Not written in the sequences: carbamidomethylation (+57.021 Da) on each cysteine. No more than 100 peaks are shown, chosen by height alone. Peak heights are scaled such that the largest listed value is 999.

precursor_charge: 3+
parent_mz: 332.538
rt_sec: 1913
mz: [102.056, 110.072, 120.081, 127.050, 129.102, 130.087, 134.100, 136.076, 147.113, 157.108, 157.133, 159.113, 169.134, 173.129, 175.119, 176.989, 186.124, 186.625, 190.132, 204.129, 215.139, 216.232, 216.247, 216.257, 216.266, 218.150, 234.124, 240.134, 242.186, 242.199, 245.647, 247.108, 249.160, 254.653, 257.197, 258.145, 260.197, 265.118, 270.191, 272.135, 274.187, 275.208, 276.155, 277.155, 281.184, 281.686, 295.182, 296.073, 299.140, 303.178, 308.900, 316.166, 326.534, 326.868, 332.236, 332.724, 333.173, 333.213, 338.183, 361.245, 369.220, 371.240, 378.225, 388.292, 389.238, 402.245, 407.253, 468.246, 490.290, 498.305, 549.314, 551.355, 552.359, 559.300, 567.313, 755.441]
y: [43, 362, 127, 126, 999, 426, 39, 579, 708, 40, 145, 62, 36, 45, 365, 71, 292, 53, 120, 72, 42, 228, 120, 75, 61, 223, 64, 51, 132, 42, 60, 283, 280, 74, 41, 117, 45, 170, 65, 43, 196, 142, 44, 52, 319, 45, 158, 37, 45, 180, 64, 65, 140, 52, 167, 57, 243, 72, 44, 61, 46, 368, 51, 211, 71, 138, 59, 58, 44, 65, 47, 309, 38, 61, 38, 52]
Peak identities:
ion	m/z
y1	147.113
y2	276.155
y3	389.238
y5++	295.182
b2	270.191
b3	407.253
b3++	204.129
b4++	254.653
y1-H2O	129.102
y1-NH3	130.087
y2-H2O	258.145
b4-H2O	490.290
b4-H2O++	245.647
a2	242.199
precursor-H2O+++	326.534
precursor++	498.305
internal-HTV	338.183
immonium E	102.056
immonium H	110.072
precursor-H2O+++ M+1	326.868
Possible identities:
- RLHTVIEK | 0.99
Modified residues: none; Backbone bonds with an ion: 6 of 7; Source protein: Heat shock protein HslVU, ATPase subunit HslU (hslU, B9L5M3); Protein positions: 388-395; Measured neutral mass: 994.592 Da; Order not shown by the fragments: R1-L2

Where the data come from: Biological source: Nautilia sp. PV-1. The study examines how hydrostatic pressure affects protein expression in a piezophilic, thermophilic, chemolithoautotrophic deep-sea vent bacterium. Cells were grown in a high-pressure continuous culture at high pressure (20 MPa) and low pressure, and in low-pressure batch culture, and compared by label-free spectral-counting proteomics with two biological and two technical replicates. Sample details: strain: PV-1; material: cells; genome: NZ_CP026530. For digestion, trypsin was used. What were the spectra measured on? Q Exactive HF.